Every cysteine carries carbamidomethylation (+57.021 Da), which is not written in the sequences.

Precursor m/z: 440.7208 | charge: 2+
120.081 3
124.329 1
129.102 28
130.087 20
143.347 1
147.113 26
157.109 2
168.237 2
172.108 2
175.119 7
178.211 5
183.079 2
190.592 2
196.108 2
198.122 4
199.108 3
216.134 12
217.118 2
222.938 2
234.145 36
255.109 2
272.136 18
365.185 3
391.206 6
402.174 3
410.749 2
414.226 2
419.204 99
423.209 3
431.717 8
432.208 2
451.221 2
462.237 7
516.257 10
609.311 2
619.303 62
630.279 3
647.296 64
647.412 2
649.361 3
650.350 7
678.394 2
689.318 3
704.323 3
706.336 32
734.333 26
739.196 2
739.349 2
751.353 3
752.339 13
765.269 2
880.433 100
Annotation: 120.081 imm(F); 129.102 y1-H2O; 130.087 y1-NH3; 147.113 y1; 216.134 y2-H2O; 217.118 y2-NH3; 234.145 y2; 255.109 b2-NH3; 272.136 b2; 365.185 y3; 391.206 a3; 402.174 b3-NH3; 419.204 b3; 431.717 parent-H2O++; 432.208 parent-NH3++; 462.237 y4; 516.257 b4; 609.311 y5; 619.303 a5; 647.296 b5; 706.336 a6; 734.333 b6; 880.433 parent
Shortlist:
#1 RDFPMSK: confident
Modified residues: none
Theoretical neutral mass: 879.4273 Da
Share of listed intensity explained: 87%
Cleavages seen: 5 of 6
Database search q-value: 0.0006
From protein: Speckle targeted PIP5K1A-regulated poly(A) polymerase-like (LOC113496117, A0A7E5VRX5)
Position in protein: 169-175
Measured neutral mass: 879.427 Da
Order taken from the database: R1-D2

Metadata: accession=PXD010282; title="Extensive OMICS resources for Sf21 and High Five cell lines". Species listed for the study: Spodoptera frugiperda and Trichoplusia ni. Experimental condition: strain: High Five; material: cells; extract: tryptic peptides, high pH reversed-phase prefractionated; method: MaxQuant Andromeda peak list, HCD FTMS. Protein digestion was performed with trypsin. Note that fragments of known charge are reported as if singly charged.